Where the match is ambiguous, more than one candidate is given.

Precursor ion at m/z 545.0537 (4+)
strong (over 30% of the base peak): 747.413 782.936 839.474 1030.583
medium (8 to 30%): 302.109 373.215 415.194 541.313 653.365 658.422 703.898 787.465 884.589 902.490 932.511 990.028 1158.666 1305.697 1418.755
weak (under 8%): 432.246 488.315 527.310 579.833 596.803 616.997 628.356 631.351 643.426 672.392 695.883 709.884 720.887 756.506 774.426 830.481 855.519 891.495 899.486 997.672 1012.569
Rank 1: VVDWLASTFKKDEGIDLLK (confident)
Modifications: none
Chemical formula: C101H161N23O30
Calculated monoisotopic mass: 2176.1780 Da
Bond coverage: 13 of 18
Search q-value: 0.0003
Precursor neutral mass: 2176.186 Da
Ion assignments:
ion	m/z
y4	488.32
y10++	579.83
y11++	653.37
y6	658.42
b12++	695.88
y12++	703.90
y13++	747.41
y14-NH3++	774.43
y14++	782.94
y7	787.47
y15-H2O++	830.48
y15++	839.47
y8	902.49
y16++	932.51
y17++	990.03
y9-H2O	1012.57
y9	1030.58
y10	1158.67

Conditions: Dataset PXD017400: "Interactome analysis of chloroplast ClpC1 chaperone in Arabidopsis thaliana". This one is from Arabidopsis thaliana. Sample details: material: rosette leaf, StrepTactin affinity eluate. The sample was digested using trypsin. Source instrument: Q Exactive.